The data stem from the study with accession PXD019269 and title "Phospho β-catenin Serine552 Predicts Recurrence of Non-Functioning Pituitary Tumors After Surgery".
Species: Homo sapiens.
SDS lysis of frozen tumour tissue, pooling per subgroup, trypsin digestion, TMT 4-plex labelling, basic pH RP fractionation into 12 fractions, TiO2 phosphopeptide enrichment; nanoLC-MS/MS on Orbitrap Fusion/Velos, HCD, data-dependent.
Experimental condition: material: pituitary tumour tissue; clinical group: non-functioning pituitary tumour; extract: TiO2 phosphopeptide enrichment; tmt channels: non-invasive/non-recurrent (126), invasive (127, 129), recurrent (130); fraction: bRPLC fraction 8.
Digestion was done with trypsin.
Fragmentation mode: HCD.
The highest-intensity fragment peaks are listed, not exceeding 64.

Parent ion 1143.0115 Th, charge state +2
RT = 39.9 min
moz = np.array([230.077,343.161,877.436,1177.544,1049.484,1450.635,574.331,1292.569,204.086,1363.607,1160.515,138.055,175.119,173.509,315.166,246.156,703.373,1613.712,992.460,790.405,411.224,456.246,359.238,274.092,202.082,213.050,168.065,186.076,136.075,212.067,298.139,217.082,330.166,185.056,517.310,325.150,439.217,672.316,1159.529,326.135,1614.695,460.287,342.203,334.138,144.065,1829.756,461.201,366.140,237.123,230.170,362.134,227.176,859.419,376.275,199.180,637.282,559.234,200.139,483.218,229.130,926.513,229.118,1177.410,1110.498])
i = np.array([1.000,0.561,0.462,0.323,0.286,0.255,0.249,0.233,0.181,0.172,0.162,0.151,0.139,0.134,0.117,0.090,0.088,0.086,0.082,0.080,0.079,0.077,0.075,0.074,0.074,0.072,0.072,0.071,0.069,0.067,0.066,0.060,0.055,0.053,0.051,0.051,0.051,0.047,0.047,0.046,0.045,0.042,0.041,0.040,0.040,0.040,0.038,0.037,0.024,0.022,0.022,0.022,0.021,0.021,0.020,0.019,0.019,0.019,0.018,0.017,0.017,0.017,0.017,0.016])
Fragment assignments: 175.119 (y1) | 246.156 (y2) | 359.238 (y3) | 460.287 (y4) | 517.310 (y5) | 574.331 (y6) | 703.373 (y7) | 790.405 (y8) | 877.436 (y9) | 992.460 (y10) | 1049.484 (y11) | 1177.544 (y12) | 1292.569 (y13) | 1363.607 (y14) | 1450.635 (y15) | 1613.712 (y16) | 230.077 (b2) | 343.161 (b3) | 456.246 (b4) | 672.316 (b6) | 229.130 (y2-NH3) | 859.419 (y9-H2O) | 1159.529 (y12-H2O) | 1160.515 (y12-NH3) | 212.067 (b2-H2O) | 213.050 (b2-NH3) | 325.150 (b3-H2O) | 326.135 (b3-NH3) | 439.217 (b4-NH3) | 202.082 (a2) | 315.166 (a3) | 199.180 (LL-CO internal) | 217.082 (DT internal) | 227.176 (LL internal) | 229.118 (LD internal) | 330.166 (LDT internal) | 342.203 (LLD internal) | 136.075 (Y immonium)
Leading candidate: DNLLDTYSADQGDSSEGGTLAR
Confidence: firm, 99%
PTMs: none | Mass error: -0.3 ppm | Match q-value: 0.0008 | Measured neutral mass: 2284.008 Da | Stretches of unproven order: D1-N2, D5-T6